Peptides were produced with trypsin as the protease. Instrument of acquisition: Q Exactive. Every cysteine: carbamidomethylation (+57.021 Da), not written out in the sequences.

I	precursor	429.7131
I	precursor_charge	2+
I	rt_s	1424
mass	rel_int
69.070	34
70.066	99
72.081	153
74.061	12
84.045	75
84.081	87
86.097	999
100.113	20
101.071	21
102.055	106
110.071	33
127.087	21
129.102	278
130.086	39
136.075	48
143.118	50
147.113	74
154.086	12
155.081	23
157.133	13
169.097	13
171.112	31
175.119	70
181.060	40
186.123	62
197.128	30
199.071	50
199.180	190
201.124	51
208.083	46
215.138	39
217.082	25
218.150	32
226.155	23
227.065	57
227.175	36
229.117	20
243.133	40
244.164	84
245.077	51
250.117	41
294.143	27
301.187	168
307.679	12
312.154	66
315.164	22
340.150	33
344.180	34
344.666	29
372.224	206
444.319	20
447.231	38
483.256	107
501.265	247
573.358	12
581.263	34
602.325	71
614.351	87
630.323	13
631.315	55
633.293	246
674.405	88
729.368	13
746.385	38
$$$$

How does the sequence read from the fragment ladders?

Precursor record: m/z 429.7131 | charge 2+ | neutral mass 857.412 Da.

With water plus a proton (19.018) as the starting point, the y ladder from the C-terminus reads:
y1 147.113: +128.095 = K
y2 244.164: +97.051 = P
y3 301.187: +57.023 = G
y4 372.224: +71.037 = A
y5 501.265: +129.041 = E
y6 614.351: +113.086 = L/I
Spacing between the final y ion and MH+: 244.07 = a gap, perhaps D + E

The steps fix <gap 244.07>LEAGPK, where a mass stands for residues that they leave open. Read L as L or I.

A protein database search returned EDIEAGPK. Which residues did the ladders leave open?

244.07 = ED (calculated 244.070)
Peptide mass: 857.413 Da (calculated).

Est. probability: 99%
What each peak is: 147.11 [y_1], 244.16 [y_2], 301.19 [y_3], 372.22 [y_4], 501.27 [y_5], 614.35 [y_6], 307.68 [y_6^2], 245.08 [b_2], 129.10 [y_1-H2O], 130.09 [y_1-NH3], 226.16 [y_2-H2O], 483.26 [y_5-H2O], 227.07 [b_2-H2O], 340.15 [b_3-H2O], 102.06 [a_1], 217.08 [a_2], 127.09 [internal GP-CO], 155.08 [internal GP], 201.12 [internal DI-CO], 215.14 [internal IE-CO], 229.12 [internal DI], 243.13 [internal IE], 70.07 [P immonium], 84.05 [E-H2O immonium], 84.08 [K-NH3 immonium], 86.10 [L/I immonium]